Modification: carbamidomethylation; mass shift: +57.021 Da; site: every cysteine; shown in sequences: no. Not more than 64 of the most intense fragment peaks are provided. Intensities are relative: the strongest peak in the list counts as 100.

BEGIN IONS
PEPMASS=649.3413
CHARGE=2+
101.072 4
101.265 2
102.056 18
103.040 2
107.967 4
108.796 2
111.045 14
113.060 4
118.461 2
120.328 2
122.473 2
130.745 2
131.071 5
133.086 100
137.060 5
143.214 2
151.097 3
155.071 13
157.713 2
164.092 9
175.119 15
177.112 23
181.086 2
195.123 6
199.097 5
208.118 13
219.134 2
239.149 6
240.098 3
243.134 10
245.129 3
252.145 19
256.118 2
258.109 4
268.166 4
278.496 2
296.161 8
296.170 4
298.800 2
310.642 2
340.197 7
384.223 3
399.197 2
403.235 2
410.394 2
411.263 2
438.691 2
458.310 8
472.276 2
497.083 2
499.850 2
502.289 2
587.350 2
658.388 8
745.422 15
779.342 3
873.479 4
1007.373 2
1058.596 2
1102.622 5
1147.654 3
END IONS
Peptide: [Gln->pyro-Glu]-QALEQSAEGLIR
Reliability: very high, 99%
Elemental formula: C55H92N16O20
Precursor error: +0.5 ppm
Matched intensity: 21%
Cleavages seen: 7 of 11
Organism: Mus musculus
Peak annotations: {"101.072": "Imm-Q", "102.056": "Imm-E", "175.119": "y1", "268.166": "a3", "296.161": "b3", "458.310": "y4", "587.350": "y5", "658.388": "y6", "745.422": "y7", "873.479": "y8"}

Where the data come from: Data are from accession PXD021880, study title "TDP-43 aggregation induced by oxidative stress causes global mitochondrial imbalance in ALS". Sample origin: Mus musculus. Proteins were subjected to digestion with trypsin. The instrument used was Q Exactive HF. The software merged each recognised isotope cluster into one peak at charge 1.